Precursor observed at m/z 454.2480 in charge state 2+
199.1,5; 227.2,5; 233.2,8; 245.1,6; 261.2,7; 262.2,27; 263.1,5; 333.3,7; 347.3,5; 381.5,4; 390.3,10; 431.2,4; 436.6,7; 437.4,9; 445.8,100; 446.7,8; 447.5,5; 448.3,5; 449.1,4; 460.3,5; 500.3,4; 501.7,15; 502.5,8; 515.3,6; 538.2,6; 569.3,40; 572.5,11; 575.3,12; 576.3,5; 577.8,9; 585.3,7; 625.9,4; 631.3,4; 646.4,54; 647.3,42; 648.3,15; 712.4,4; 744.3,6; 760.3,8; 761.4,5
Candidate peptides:
  FNADLSLK, 0.99
Calculated mass: 906.4811 Da
Error: +0.4 ppm
Explained intensity: 29%
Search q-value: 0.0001
Observed mass: 906.481 Da
Residues whose order the peaks leave open: S6-K8
Annotated peaks:
347.3,y(3)
460.3,y(4)
575.3,y(5)
646.4,y(6)
760.3,y(7)
262.2,b(2)
333.3,b(3)
245.1,b(2)-NH3
431.2,b(4)-NH3
631.3,b(6)-NH3
744.3,b(7)-NH3
576.3,y(5) iso1

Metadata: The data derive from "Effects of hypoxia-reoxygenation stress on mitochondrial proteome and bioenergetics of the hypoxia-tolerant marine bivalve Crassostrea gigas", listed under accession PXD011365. Sample from Magallana gigas. Sample details: material: gill mitochondria; extract: phosphoprotein-enriched mitochondrial proteins. The protease used was trypsin. Expect fragment mass errors of up to 0.5 m/z.